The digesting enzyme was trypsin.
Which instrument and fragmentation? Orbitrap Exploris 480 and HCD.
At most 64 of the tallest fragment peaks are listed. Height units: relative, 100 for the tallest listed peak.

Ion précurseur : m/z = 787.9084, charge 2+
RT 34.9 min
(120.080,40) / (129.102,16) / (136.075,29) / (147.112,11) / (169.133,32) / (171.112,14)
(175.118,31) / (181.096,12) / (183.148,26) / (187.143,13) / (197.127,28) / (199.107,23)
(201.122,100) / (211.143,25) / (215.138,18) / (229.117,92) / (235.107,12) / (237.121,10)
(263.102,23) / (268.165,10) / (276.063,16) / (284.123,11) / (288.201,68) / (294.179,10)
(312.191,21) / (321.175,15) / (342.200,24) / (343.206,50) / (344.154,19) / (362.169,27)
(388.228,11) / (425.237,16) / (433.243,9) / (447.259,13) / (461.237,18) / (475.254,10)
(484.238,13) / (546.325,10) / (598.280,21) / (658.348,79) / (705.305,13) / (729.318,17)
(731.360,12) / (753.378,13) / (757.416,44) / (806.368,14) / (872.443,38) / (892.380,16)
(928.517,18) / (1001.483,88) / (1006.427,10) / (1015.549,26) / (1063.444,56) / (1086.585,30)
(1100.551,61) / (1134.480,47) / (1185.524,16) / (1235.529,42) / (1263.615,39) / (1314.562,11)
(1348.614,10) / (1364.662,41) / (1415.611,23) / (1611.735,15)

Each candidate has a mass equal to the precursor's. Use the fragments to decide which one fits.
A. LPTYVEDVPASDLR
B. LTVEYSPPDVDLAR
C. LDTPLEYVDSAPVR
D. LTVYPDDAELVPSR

A
Matched b and y ions per candidate: 13 for A, 3 for B, 3 for C and 4 for D.

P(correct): 0.99
Identified fragments: {"136.075": "immonium Y", "175.118": "y1", "183.148": "a2", "211.143": "b2", "268.165": "int VPA", "288.201": "y2", "294.179": "b3-H2O", "312.191": "b3", "362.169": "int PTY", "447.259": "a4", "461.237": "int PTYV", "475.254": "b4", "658.348": "y6", "705.305": "int PTYVED", "731.360": "y13^2", "757.416": "y7", "872.443": "y8", "1001.483": "y9", "1100.551": "y10", "1263.615": "y11", "1364.662": "y12"}
Another precursor seems to contribute: DILTAGNYMNYSSK (2+), giving y1 147.112, b2 229.117, y3 321.175, b3 342.200, y4 484.238, y5 598.280, y6 729.318, y7 892.380, y8 1006.427, y9 1063.444, y10 1134.480, y11 1235.529, y12 1348.614